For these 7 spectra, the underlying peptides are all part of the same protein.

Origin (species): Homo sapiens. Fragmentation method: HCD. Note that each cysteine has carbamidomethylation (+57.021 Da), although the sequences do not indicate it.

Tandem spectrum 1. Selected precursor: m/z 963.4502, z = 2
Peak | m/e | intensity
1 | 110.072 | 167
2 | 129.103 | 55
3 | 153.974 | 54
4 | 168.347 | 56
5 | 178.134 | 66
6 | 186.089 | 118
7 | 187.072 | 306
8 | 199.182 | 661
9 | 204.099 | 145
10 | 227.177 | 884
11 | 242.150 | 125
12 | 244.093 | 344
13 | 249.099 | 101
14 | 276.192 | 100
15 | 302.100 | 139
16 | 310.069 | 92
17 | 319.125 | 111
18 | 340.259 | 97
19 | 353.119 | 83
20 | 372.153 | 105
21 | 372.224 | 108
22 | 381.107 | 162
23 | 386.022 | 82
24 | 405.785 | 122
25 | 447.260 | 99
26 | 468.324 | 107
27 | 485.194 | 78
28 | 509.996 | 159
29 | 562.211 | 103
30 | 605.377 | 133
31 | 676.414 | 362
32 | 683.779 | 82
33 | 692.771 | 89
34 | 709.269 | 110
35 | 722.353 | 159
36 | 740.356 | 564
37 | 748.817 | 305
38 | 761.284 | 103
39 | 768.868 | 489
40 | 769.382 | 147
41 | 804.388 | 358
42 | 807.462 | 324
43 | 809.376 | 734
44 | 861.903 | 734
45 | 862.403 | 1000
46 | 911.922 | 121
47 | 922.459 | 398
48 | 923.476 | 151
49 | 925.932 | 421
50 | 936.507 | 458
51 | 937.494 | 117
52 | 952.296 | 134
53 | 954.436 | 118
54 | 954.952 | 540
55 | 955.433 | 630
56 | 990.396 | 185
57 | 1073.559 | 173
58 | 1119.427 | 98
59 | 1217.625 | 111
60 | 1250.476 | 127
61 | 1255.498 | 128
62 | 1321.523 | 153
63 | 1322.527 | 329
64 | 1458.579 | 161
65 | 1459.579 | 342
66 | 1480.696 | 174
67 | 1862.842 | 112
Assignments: 110.072 = immonium H | 186.089 = y2-H2O+ | 187.072 = y2-NH3+ | 199.182 = a2+ | 204.099 = y2+ | 227.177 = b2+ | 242.150 = int(LQ) | 244.093 = int(DQ) | 302.100 = y3-NH3+ | 319.125 = y3+ | 340.259 = b3+ | 372.153 = y4-H2O+ | 468.324 = b4+ | 562.211 = y6+ | 605.377 = b5+ | 676.414 = b6+ | 709.269 = y7+ | 740.356 = b13++ | 768.868 = b14++ | 804.388 = b15++ | 807.462 = b7+ | 861.903 = b16++ | 862.403 = b16++ isotope | 925.932 = b17++ | 936.507 = b8+ | 954.436 = precursor-H2O++ | 990.396 = y10+ | 1073.559 = b9+ | 1119.427 = y11+ | 1217.625 = b11+ | 1250.476 = y12+ | 1321.523 = y13+ | 1458.579 = y14+
Call: LLLQHAMEHGSFDGADQG
P(correct): 99%

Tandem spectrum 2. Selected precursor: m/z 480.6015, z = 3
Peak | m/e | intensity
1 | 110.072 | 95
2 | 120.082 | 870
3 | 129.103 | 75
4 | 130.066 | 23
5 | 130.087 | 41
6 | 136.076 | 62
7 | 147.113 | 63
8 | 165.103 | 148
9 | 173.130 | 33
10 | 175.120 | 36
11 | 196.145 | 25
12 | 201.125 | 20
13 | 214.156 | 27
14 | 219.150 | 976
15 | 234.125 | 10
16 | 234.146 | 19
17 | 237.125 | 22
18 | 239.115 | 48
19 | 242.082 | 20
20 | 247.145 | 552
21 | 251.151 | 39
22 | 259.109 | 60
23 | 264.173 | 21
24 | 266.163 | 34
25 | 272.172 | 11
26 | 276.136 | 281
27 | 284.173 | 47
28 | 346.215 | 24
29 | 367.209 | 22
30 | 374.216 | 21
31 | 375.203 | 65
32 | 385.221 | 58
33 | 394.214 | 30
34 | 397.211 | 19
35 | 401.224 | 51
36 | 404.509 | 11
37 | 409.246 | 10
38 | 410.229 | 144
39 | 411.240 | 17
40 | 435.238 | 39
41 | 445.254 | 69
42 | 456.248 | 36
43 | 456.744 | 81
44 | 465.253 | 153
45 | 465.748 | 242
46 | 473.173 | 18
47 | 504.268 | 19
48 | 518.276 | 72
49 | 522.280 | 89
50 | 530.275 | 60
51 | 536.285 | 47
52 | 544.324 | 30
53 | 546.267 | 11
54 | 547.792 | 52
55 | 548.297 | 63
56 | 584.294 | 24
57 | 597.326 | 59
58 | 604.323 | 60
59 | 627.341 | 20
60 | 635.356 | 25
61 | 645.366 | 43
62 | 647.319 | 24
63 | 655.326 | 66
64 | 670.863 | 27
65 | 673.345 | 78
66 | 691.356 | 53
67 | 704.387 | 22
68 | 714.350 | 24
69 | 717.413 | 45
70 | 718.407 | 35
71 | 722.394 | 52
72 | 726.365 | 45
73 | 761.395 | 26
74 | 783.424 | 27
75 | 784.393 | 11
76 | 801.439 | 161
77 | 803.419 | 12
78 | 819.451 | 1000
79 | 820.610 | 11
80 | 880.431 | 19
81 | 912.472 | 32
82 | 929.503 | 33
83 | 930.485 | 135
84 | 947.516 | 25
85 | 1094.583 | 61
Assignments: 110.072 = immonium H | 120.082 = immonium F | 129.103 = y1-H2O+ | 130.087 = y1-NH3+ | 147.113 = y1+ | 173.130 = int(SL-CO) | 201.125 = int(SL) | 219.150 = a2+ | 239.115 = int(HT) | 247.145 = b2+ | 251.151 = int(LH) | 266.163 = y2-H2O+ | 276.136 = int(FQ) | 284.173 = y2+ | 346.215 = b3+ | 367.209 = y3-H2O+ | 375.203 = int(VFQ) | 385.221 = y3+ | 394.214 = int(FVF) | 401.224 = y7-H2O++ | 410.229 = y7++ | 435.238 = int(PSLH) | 465.253 = y8-H2O++ | 465.748 = y8-NH3++ | 504.268 = y4-H2O+ | 522.280 = y4+ | 536.285 = int(PSLHT) | 547.792 = y9++ | 548.297 = y9++ isotope | 597.326 = y10++ | 670.863 = y11++ | 673.345 = int(PSLHTH) | 704.387 = y6-H2O+ | 722.394 = y6+ | 801.439 = y7-H2O+ | 819.451 = y7+ | 929.503 = y8-H2O+ | 930.485 = y8-NH3+ | 947.516 = y8+ | 1094.583 = y9+
Call: VFVFQPSLHTHK
P(correct): 99%

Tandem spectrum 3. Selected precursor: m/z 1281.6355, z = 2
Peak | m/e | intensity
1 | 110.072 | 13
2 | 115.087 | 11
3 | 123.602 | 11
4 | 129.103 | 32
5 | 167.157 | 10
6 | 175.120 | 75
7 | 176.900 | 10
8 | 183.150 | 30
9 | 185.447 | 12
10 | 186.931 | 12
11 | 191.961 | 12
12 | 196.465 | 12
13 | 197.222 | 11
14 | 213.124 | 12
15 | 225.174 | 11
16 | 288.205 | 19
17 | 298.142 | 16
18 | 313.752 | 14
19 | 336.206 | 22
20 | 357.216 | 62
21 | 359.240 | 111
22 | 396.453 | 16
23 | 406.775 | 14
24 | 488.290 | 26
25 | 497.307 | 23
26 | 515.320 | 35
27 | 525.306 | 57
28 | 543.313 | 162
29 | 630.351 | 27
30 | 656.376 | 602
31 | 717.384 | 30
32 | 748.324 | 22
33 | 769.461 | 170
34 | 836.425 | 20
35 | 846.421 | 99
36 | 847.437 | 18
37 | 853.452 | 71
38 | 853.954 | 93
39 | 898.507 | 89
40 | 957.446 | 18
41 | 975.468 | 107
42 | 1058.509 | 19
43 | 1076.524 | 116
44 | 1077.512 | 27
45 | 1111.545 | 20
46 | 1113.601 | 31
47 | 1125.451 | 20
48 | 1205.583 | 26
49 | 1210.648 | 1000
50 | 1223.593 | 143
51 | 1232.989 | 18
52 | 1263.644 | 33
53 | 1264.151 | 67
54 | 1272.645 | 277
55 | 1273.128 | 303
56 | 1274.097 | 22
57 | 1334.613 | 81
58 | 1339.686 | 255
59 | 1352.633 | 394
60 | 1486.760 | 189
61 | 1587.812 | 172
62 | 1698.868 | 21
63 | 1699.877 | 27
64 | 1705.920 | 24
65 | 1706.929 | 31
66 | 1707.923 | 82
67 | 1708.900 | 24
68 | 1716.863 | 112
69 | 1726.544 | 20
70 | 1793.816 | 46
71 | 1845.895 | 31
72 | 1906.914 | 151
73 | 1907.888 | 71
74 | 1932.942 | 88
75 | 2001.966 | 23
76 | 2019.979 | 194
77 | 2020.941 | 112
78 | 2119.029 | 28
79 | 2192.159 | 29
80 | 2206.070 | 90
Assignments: 175.120 = y1+ | 288.205 = y2+ | 298.142 = int(PAE) | 357.216 = b3+ | 359.240 = y3+ | 488.290 = y4+ | 515.320 = a5+ | 525.306 = b5-H2O+ | 543.313 = b5+ | 630.351 = b6+ | 656.376 = y6+ | 717.384 = b7+ | 769.461 = y7+ | 846.421 = b8+ | 898.507 = y8+ | 957.446 = b9-H2O+ | 975.468 = b9+ | 1058.509 = b10-H2O+ | 1076.524 = b10+ | 1113.601 = y10+ | 1205.583 = b11-H2O+ | 1210.648 = y11+ | 1223.593 = b11+ | 1272.645 = precursor-H2O++ | 1273.128 = precursor-NH3++ | 1334.613 = b12-H2O+ | 1339.686 = y12+ | 1352.633 = b12+ | 1486.760 = y13+ | 1587.812 = y14+ | 1698.868 = y15-H2O+ | 1699.877 = y15-H2O+ isotope | 1716.863 = y15+ | 1793.816 = b16+ | 1845.895 = y16+ | 1906.914 = b17+ | 1932.942 = y17+ | 2001.966 = y18-H2O+ | 2019.979 = y18+ | 2119.029 = y19+ | 2206.070 = y20+
Call: KVESVSSEETFEPSQELPAEALR
P(correct): 99%

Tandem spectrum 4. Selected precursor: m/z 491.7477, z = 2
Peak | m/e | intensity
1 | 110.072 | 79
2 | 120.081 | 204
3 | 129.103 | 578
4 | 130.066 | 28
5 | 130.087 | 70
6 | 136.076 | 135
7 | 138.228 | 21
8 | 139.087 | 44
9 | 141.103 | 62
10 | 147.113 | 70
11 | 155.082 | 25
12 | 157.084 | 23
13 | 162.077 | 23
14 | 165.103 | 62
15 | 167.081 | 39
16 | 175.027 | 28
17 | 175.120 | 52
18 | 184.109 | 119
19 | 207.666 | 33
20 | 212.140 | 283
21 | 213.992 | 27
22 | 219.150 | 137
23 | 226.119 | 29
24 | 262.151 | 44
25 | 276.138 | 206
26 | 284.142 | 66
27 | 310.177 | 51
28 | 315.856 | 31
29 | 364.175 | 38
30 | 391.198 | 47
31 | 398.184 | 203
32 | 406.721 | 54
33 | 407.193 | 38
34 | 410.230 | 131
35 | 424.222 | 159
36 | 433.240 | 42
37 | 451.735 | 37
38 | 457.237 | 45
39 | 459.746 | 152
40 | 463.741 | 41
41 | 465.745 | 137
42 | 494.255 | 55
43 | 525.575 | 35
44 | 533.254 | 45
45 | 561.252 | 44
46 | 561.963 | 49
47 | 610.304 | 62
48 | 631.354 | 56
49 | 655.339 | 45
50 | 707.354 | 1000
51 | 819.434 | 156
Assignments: 129.103 = y1-H2O+ | 130.087 = y1-NH3+ | 136.076 = immonium Y | 147.113 = y1+ | 212.140 = b2-CH4SO+ | 276.138 = b2+ | 310.177 = y2+ | 398.184 = int(PWN) | 407.193 = y3-NH3+ | 424.222 = y3+ | 459.746 = precursor-CH4SO++ | 561.252 = int(PWNY) | 610.304 = y4+ | 707.354 = y5+
Call: M[Oxidation]KPWNYK
P(correct): 99%

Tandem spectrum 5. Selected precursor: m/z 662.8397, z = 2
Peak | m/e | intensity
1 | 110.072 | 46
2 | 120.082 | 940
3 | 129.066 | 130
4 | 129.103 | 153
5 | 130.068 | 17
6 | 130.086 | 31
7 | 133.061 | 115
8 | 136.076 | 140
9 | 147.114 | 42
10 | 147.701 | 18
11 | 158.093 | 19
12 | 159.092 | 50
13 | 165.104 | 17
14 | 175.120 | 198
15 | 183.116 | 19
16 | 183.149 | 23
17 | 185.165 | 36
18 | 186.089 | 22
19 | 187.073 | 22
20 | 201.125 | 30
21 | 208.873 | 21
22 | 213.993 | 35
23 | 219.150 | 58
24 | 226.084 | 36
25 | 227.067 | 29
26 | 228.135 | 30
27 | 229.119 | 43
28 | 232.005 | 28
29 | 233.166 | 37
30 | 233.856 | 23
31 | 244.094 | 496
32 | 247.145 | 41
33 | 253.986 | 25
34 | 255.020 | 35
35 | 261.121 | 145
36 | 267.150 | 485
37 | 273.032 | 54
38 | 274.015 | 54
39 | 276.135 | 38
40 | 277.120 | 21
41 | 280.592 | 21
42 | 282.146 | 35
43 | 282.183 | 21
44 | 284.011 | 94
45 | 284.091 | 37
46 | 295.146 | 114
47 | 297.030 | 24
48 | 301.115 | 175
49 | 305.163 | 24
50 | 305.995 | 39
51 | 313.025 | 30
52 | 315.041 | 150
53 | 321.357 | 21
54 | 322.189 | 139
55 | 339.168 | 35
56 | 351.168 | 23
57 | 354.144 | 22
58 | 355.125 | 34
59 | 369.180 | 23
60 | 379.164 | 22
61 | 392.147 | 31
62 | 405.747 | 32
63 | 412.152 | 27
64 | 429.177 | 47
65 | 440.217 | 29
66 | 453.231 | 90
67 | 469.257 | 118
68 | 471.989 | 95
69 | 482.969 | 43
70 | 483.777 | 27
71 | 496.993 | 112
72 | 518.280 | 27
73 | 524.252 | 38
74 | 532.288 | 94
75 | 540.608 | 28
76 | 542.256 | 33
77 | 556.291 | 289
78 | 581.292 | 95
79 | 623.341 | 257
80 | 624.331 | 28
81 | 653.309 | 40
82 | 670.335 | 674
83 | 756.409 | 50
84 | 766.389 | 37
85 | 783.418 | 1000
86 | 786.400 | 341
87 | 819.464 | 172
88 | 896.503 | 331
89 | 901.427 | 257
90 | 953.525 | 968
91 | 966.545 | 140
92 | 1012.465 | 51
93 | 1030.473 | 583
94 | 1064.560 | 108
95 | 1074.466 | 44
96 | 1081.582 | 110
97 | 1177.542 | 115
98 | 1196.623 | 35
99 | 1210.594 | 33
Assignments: 120.082 = immonium F | 129.066 = b2+ | 130.068 = b2+ isotope | 158.093 = y1-NH3+ | 175.120 = y1+ | 186.089 = int(QG) | 187.073 = int(AD) | 226.084 = b3-H2O+ | 228.135 = int(LN) | 244.094 = b3+ | 267.150 = int(FF-CO) | 295.146 = int(FF) | 301.115 = int(DQG) | 305.163 = y2-NH3+ | 322.189 = y2+ | 354.144 = b4-H2O+ | 355.125 = b4-NH3+ | 412.152 = b5-NH3+ | 429.177 = b5+ | 469.257 = y3+ | 524.252 = b6-H2O+ | 532.288 = y9-H2O++ | 542.256 = b6+ | 556.291 = y4+ | 653.309 = y5-NH3+ | 670.335 = y5+ | 766.389 = y6-NH3+ | 783.418 = y6+ | 896.503 = y7+ | 953.525 = y8+ | 1064.560 = y9-NH3+ | 1081.582 = y9+
Call: GADQGLLNSFFR
P(correct): 99%

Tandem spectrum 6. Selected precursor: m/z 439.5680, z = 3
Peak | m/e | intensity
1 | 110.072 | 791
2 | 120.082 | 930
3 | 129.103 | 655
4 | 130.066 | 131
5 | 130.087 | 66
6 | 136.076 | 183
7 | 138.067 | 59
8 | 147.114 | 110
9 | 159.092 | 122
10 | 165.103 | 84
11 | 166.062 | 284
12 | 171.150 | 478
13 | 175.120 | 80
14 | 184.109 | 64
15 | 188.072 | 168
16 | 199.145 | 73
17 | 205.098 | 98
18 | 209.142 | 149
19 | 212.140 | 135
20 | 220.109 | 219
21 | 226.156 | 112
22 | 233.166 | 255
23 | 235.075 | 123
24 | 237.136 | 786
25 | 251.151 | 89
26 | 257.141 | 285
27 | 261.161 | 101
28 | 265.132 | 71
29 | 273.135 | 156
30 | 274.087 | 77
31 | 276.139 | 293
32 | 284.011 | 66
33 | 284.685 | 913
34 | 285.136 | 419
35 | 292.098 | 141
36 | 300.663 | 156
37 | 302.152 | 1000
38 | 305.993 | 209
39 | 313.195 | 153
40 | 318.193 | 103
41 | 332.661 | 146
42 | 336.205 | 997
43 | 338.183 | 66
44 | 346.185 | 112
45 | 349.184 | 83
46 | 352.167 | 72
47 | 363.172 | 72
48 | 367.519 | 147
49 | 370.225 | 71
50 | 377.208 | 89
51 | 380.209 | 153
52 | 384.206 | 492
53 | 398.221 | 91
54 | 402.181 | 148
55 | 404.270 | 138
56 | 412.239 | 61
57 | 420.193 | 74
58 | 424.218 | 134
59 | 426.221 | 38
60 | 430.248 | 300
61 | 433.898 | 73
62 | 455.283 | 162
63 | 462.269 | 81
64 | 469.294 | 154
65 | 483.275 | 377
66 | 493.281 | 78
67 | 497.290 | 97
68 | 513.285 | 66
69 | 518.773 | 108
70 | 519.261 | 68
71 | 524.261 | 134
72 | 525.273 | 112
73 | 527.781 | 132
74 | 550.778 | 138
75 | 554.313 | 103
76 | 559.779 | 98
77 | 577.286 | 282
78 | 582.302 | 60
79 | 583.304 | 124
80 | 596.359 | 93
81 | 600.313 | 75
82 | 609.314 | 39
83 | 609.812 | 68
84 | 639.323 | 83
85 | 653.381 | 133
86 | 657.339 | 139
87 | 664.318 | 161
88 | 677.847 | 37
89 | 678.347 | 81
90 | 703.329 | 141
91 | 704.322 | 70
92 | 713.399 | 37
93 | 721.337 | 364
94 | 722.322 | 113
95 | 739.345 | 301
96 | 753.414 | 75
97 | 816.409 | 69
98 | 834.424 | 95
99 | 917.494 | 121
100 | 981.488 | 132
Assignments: 110.072 = immonium H | 120.082 = immonium F | 159.092 = immonium W | 171.150 = a2+ | 199.145 = b2+ | 205.098 = y1+ | 274.087 = int(GSM[Oxidation]-H2O) | 292.098 = int(GSM[Oxidation]) | 300.663 = y5-CH4SO++ | 302.152 = y2+ | 318.193 = b3-H2O+ | 332.661 = y5++ | 336.205 = b3+ | 352.167 = y6-H2O++ | 363.172 = int(SM[Oxidation]K) | 384.206 = int(VHF) | 398.221 = int(HFL) | 412.239 = y3-H2O+ | 420.193 = int(GSM[Oxidation]K) | 430.248 = y3+ | 483.275 = b4+ | 497.290 = int(VHFL) | 513.285 = y4-CH4SO+ | 527.781 = y9-CH4SO++ | 550.778 = y9-H2O++ | 559.779 = y9++ | 577.286 = y4+ | 596.359 = b5+ | 600.313 = y10-H2O++ | 609.314 = y10++ | 653.381 = b6+ | 657.339 = y6-CH4SO+ | 664.318 = y5+ | 703.329 = y6-H2O+ | 721.337 = y6+ | 816.409 = y7-H2O+ | 834.424 = y7+ | 917.494 = y8-CH4SO+ | 981.488 = y8+
Call: VVHFLGSM[Oxidation]KPW
P(correct): 99%

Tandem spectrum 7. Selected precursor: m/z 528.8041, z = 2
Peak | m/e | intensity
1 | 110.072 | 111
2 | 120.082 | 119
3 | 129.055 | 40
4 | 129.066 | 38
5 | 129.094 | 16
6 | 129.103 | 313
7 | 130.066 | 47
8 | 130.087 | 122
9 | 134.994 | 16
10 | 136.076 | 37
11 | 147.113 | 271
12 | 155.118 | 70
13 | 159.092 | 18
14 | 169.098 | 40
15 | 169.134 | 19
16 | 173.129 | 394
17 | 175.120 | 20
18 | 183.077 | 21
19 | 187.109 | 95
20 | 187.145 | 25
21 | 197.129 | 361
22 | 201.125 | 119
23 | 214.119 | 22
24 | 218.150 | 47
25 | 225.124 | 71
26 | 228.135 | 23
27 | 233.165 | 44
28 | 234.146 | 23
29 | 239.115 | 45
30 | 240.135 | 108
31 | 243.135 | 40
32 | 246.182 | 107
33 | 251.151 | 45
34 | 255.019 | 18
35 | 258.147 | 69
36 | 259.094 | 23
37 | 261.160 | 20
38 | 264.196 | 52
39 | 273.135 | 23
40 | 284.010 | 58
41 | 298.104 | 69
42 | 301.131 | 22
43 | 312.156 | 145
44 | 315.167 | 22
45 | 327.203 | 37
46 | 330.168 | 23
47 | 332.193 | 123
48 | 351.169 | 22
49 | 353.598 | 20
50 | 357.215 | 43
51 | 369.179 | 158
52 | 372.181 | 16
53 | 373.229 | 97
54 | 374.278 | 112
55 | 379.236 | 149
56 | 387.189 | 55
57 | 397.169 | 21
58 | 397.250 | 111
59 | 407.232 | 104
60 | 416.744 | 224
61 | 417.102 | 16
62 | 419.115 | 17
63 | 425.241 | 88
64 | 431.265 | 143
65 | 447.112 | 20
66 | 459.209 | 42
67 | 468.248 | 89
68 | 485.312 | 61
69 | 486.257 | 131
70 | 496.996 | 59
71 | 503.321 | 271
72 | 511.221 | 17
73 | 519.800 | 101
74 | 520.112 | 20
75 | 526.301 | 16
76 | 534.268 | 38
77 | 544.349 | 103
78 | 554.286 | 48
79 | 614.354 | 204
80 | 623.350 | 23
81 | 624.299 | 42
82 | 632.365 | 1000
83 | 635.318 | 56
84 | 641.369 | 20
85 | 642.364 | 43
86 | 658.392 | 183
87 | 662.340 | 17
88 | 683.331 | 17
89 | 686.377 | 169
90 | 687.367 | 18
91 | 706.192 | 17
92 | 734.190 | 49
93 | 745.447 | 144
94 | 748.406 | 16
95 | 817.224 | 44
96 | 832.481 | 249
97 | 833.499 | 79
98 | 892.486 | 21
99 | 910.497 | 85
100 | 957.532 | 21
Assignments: 129.103 = y1-H2O+ | 130.087 = y1-NH3+ | 147.113 = y1+ | 173.129 = int(IS-CO) | 197.129 = a2+ | 201.125 = int(IS) | 225.124 = b2+ | 240.135 = int(EK-H2O) | 243.135 = int(IE) | 246.182 = y2+ | 258.147 = int(EK) | 259.094 = int(EE) | 312.156 = b3+ | 330.168 = int(SIE) | 357.215 = int(EKV) | 369.179 = int(EEK-H2O) | 372.181 = int(IEE) | 373.229 = y6++ | 374.278 = y3+ | 387.189 = int(EEK) | 407.232 = b4-H2O+ | 416.744 = y7++ | 425.241 = b4+ | 459.209 = int(SIEE) | 485.312 = y4-H2O+ | 486.257 = int(EEKV) | 503.321 = y4+ | 519.800 = precursor-H2O++ | 554.286 = b5+ | 614.354 = y5-H2O+ | 632.365 = y5+ | 683.331 = b6+ | 745.447 = y6+ | 832.481 = y7+ | 892.486 = b8-H2O+ | 910.497 = b8+
Call: [Gln->pyro-Glu]-QISIEEKVK
P(correct): 99%

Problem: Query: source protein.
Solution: Glycogenin-2 (GYG2, O15488).

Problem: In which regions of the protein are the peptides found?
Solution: VFVFQPSLHTHK (169-180), LLLQHAMEHGSFDGADQG (181-198), GADQGLLNSFFR (194-205), VVHFLGSMKPW (243-253), MKPWNYK (250-256), KVESVSSEETFEPSQELPAEALR (417-439), QISIEEKVK (457-465).

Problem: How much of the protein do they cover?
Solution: 17%, that is 83 of 501 residues.